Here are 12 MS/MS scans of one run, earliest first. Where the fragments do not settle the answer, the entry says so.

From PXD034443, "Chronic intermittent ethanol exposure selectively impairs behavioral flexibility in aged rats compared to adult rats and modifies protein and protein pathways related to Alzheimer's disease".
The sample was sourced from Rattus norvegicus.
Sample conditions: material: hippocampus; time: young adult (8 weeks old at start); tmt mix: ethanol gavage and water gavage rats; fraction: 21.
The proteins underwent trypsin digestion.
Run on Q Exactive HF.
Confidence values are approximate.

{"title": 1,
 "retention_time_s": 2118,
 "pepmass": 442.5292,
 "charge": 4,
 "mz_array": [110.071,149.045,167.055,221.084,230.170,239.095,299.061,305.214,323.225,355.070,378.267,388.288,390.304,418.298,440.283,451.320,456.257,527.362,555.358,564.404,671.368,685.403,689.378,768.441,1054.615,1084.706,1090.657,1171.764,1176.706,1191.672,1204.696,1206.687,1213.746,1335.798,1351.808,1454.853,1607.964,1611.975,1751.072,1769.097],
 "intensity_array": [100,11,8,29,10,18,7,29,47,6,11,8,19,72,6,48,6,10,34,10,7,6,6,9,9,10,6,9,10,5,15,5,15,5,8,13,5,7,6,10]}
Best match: no peptide assigned
Neutral mass: 1766.088 Da

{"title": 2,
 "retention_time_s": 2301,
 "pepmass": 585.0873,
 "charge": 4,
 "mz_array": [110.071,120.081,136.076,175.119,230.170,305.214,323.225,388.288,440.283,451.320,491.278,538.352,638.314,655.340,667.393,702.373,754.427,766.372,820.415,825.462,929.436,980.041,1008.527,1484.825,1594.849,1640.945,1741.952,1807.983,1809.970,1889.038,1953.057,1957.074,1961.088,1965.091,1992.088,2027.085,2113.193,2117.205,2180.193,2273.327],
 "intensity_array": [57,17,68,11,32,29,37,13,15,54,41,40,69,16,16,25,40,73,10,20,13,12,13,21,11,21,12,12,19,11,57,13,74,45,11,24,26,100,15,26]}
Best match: not identified
Neutral mass: 2336.320 Da

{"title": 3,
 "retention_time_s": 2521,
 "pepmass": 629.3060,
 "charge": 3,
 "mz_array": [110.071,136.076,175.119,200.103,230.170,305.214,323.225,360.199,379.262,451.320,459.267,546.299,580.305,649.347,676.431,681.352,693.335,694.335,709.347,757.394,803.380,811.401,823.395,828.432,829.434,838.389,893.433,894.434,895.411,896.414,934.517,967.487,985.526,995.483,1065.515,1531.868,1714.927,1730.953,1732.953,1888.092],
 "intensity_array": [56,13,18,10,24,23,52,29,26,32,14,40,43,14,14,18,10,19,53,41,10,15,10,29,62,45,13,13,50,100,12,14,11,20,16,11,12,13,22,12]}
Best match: unassigned
Neutral mass: 1884.896 Da

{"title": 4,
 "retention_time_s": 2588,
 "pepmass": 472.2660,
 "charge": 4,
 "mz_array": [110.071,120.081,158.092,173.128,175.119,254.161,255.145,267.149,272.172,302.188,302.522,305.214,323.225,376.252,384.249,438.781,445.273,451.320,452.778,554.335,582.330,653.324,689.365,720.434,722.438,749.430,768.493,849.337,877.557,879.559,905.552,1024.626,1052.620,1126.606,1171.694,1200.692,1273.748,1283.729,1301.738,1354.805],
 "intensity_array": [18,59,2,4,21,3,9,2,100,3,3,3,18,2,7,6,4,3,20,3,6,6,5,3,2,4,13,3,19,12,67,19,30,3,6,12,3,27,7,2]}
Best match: unassigned
Neutral mass: 1885.035 Da

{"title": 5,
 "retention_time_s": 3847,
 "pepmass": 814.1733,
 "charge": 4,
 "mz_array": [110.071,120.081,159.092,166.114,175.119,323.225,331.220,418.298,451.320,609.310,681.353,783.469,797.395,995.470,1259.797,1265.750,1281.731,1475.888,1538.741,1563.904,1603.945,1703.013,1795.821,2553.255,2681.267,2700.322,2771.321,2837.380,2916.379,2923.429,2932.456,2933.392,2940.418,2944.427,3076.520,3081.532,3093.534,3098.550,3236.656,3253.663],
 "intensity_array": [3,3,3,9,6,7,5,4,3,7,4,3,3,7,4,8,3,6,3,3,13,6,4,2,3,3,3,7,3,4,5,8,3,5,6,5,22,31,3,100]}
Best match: no peptide assigned
Neutral mass: 3252.664 Da

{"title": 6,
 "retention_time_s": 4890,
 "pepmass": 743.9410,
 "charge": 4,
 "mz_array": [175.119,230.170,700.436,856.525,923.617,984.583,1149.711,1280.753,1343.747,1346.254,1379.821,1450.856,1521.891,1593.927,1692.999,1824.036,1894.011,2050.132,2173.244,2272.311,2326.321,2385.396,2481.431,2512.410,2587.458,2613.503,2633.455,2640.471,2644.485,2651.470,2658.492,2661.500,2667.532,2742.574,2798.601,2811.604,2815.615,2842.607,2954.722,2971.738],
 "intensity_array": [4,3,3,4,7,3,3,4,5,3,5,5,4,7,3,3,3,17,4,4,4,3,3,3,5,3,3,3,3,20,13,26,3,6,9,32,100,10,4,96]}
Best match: unknown
Neutral mass: 2971.735 Da

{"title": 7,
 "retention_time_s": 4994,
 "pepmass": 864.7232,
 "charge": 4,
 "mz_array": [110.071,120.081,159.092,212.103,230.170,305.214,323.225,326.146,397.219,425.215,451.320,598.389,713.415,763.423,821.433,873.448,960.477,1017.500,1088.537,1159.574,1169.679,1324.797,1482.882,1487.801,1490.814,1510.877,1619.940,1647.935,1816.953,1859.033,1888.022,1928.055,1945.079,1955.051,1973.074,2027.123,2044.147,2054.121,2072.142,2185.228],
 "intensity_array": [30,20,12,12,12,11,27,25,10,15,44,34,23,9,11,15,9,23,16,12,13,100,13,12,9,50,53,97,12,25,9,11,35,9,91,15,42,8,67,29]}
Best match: no reliable match
Neutral mass: 3454.864 Da

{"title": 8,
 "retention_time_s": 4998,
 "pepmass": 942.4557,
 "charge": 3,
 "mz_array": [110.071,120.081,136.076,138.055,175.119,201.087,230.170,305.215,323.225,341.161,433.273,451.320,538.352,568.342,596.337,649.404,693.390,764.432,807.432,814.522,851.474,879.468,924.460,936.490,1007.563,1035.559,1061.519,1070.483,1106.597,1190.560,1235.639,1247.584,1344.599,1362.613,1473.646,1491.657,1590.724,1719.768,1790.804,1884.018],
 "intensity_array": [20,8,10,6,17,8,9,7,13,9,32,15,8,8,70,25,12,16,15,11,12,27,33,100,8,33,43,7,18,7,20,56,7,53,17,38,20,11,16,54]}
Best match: none found
Neutral mass: 2824.345 Da

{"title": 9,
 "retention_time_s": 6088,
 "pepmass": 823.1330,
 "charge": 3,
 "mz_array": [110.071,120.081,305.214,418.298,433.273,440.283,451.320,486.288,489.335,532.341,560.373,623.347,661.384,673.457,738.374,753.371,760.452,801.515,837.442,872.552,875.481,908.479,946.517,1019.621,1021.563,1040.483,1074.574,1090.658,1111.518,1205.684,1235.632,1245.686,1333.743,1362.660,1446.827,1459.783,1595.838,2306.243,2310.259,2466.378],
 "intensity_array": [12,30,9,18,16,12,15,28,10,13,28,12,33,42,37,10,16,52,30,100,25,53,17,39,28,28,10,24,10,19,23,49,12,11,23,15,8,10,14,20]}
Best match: unassigned
Neutral mass: 2466.377 Da

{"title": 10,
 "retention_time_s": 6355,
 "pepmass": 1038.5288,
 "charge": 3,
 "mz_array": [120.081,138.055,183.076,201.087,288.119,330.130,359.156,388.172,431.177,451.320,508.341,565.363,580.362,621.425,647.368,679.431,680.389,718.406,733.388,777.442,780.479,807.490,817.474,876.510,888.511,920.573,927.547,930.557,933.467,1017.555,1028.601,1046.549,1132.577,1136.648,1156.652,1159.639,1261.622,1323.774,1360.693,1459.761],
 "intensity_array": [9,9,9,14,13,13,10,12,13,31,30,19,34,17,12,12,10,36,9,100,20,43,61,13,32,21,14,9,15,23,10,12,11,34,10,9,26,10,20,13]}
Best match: (+42.01)-SAETPITLQMDMQDLQIQTFTVEK(+304.21), 0.90
Modifications: acetylation on the N-terminus and a TMTpro tag on K24
Explained intensity: 23%
Neutral mass: 3112.565 Da
Assigned peaks: 120.081 [Imm-F]; 183.076 [b2-H2O]; 201.087 [b2]; 330.130 [b3]; 431.177 [b4]; 451.320 [y1]; 580.362 [y2]; 679.431 [y3]; 780.479 [y4]; 927.547 [y5]; 1028.601 [y6]; 1156.652 [y7]

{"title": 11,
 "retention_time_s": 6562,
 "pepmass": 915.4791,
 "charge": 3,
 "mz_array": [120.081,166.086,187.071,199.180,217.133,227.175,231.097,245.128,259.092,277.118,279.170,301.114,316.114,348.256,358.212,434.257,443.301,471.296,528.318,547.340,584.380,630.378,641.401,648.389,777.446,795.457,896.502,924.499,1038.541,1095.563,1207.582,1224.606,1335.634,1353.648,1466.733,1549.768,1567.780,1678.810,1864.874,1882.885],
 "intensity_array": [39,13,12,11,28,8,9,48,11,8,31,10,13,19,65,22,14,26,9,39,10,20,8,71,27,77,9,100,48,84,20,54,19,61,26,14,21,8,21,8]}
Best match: unidentified
Neutral mass: 2743.415 Da

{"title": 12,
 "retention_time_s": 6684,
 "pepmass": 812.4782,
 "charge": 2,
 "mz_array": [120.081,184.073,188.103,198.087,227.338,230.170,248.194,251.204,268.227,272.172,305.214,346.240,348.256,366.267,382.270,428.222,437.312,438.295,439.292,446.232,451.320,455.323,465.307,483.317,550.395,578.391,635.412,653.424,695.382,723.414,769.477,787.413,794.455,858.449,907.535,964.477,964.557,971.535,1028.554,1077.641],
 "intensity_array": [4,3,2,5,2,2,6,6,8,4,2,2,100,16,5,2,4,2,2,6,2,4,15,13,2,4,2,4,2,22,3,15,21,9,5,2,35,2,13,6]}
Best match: no reliable match
Neutral mass: 1622.942 Da